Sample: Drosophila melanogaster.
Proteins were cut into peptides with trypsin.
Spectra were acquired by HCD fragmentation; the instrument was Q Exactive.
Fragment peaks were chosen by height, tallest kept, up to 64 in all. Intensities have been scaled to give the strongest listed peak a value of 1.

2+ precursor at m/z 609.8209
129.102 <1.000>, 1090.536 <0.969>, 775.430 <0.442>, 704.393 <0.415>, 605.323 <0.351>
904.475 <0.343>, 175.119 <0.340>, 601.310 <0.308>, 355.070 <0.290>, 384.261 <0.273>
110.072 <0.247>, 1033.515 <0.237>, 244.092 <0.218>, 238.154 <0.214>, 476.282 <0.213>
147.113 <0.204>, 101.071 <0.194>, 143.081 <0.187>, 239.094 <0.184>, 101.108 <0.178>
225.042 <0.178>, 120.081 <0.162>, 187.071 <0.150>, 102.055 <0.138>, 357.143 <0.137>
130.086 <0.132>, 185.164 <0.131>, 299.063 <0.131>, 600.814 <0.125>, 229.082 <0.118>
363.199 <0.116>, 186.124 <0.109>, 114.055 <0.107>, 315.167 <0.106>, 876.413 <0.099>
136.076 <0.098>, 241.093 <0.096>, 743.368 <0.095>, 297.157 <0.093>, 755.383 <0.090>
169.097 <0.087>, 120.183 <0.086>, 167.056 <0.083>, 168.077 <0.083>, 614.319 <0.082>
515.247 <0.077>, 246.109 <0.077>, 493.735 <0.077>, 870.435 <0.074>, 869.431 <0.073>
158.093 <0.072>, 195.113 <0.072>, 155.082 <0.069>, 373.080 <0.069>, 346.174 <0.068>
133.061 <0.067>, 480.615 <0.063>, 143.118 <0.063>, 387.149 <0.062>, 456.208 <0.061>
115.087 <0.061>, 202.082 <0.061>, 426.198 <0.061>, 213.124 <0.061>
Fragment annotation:
a1 101.11
imm(E) 102.06
y1-NH3 158.09
b2-NH3 169.10
y1 175.12
b2 186.12
internal GE 187.07
b3-H2O 297.16
b3 315.17
y3-NH3 346.17
y3 363.20
internal GEEA 387.15
b4-H2O 426.20
y4 476.28
b5 515.25
parent-H2O^2 600.81
parent-NH3^2 601.31
y5 605.32
b6 614.32
y6 704.39
y7 775.43
y8 904.48
y9 1033.52
y10 1090.54
Sequences that fit:
  KGEEAVEISTR	almost certain, 99%
Modified residues: none
Chemical formula: C50H87N15O20
Explained intensity: 47%
Bonds covered: 9 of 10
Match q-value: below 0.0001